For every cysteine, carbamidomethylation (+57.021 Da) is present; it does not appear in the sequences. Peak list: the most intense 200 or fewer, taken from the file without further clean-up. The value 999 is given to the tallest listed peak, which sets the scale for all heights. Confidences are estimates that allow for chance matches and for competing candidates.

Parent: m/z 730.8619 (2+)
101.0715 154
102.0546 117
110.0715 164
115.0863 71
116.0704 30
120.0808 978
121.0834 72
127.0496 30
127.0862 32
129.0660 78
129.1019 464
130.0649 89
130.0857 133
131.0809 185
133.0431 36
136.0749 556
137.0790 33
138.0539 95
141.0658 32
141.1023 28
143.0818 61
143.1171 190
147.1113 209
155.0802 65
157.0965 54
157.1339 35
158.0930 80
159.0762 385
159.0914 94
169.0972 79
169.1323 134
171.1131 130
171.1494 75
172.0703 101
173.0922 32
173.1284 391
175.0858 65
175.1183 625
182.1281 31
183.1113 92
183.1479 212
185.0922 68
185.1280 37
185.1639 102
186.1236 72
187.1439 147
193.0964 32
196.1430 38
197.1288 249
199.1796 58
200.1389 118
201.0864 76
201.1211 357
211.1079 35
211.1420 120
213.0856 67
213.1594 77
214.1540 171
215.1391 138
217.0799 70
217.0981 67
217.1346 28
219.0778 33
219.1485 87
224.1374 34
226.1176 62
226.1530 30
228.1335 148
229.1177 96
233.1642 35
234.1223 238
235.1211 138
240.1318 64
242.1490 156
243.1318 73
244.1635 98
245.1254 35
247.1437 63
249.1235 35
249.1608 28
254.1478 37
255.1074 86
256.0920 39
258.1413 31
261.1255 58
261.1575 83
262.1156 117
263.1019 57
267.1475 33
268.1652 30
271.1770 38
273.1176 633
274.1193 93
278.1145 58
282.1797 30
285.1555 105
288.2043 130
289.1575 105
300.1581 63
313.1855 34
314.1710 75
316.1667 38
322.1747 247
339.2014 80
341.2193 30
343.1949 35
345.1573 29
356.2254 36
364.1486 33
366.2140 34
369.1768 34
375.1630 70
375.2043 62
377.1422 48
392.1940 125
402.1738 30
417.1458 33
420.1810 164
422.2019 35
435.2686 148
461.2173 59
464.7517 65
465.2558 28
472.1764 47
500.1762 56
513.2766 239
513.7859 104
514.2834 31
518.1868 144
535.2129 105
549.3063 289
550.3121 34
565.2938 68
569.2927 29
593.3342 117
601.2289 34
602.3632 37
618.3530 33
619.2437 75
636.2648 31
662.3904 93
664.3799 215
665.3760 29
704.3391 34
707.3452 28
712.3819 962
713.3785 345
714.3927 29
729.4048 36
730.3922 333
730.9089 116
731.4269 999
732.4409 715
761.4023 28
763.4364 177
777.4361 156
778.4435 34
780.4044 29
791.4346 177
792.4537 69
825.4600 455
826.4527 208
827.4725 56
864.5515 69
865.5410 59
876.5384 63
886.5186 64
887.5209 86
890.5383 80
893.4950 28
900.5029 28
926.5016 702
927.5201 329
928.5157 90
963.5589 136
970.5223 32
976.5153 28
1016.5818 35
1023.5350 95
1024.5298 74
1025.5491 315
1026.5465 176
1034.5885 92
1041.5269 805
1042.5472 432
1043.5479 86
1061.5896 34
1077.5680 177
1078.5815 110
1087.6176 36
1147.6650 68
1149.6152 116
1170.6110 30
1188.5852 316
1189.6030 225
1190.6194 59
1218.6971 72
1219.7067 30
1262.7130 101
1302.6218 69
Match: TGNFDTIYNFLR, 99%
Modifications: none; Calculated mass: 1459.7096 Da; Precursor error: -0.2 ppm; Bond coverage: 10 of 11; Precursor neutral mass: 1459.709 Da; Order not fixed by the main ion series: T1-G2
Assigned peaks: Imm-F (120.0808) | y5 (712.3819) | y8 (1041.5269) | y7 (926.5016) | b3 (273.1176) | y1 (175.1183) | Imm-Y (136.0749) | y6 (825.4600) | b2 (159.0762) | y9 (1188.5852) | y4 (549.3063) | internal-TI-18 (197.1288) | internal-NF-28 (234.1223) | a2 (131.0809) | b4 (420.1810) | y3 (435.2686) | internal-TI-28 (187.1439) | b5-17 (518.1868) | internal-TI (215.1391) | y2 (288.2043) | internal-NF (262.1156) | b5 (535.2129) | internal-GN (172.0703) | y8-18 (1023.5350) | b3 M+1 (274.1193) | b3-18 (255.1074) | internal-FL (261.1575) | y1-17 (158.0930) | b6-17 (619.2437) | y8-18 M+1 (1024.5298) | Imm-F M+1 (121.0834) | internal-DT (217.0799) | y10 (1302.6218) | internal-FD (263.1019) | internal-NFD (377.1422) | b3-17 (256.0920) | y2-17 (271.1770) | a3 (245.1254) | internal-FL-28 (233.1642) | y4 M+1 (550.3121) | Imm-Y M+1 (137.0790) | internal-FDT (364.1486) | b2-18 (141.0658) | b6 (636.2648) | b4-18 (402.1738)

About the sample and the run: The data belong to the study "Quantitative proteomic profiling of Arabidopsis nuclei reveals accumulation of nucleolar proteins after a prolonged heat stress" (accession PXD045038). The sample is from Arabidopsis thaliana. The sample: strain: Col-0; material: seedling nuclei; time: 15-day-old seedlings; medium: MS medium with 1% sucrose; extract: nuclear protein extract. Digestion: trypsin. Acquired on Q Exactive Plus.